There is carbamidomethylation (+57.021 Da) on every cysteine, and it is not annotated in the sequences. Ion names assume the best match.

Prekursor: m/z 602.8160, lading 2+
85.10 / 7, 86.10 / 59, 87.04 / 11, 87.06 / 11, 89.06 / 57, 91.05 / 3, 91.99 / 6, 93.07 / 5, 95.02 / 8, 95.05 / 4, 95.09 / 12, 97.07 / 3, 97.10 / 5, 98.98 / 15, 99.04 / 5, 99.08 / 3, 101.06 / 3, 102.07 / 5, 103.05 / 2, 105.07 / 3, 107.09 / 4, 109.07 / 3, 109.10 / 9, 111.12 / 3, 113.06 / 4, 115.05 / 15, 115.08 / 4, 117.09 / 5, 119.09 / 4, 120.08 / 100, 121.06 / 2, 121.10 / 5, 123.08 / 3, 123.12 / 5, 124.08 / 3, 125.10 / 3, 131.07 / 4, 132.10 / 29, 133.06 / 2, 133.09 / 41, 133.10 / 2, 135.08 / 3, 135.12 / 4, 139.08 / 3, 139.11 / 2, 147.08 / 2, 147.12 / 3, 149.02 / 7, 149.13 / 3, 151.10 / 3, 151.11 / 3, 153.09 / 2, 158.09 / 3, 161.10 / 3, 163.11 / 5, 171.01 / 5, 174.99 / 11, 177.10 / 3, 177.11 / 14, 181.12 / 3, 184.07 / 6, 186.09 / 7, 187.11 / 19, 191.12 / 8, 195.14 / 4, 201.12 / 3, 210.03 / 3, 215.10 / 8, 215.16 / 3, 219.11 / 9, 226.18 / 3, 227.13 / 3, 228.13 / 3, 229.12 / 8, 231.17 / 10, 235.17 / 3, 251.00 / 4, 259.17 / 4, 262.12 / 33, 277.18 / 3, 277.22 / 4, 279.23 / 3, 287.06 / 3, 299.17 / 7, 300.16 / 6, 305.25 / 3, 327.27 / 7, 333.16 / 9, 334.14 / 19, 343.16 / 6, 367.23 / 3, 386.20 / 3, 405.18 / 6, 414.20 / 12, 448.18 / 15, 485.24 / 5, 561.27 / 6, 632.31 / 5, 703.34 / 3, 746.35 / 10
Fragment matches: y1 +L = 132.10, y2 +V = 231.17, b1 +[Carbamyl]-A = 115.05, b2 +F = 262.12, b3 +A = 333.16, b4 +D = 448.18, b5 +L = 561.27, b7 +NA = 746.35, a1 = 87.06, int(LNA) = 299.17, int(ADL) = 300.16, int(FAD) = 334.14, int(DLN) = 343.16, int(ADLN) = 414.20, imm(L/I) = 86.10, imm(F) = 120.08
Likeliest peptide: [Carbamyl]-AFADLNAIDVL
ID confidence: 90%
Lower-ranked matches: none
Formula: C54H85N13O18
Calculated monoisotopic mass: 1203.6136 Da
Precursor error: +3.2 ppm
Bond coverage: 8 of 10
From protein: Fructose-bisphosphate aldolase (fbaA, A0A191W1B9)
Location: 348-358
Observed mass: 1203.617 Da
Order taken from the database: N6-A7, I8-D9

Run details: The sample is from Vibrio anguillarum. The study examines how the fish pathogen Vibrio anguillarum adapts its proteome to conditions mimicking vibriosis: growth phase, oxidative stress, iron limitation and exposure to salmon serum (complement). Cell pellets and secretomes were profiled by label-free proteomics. Enzyme used for proteolysis: trypsin. Fragmentation was carried out by HCD, with Q Exactive as the instrument.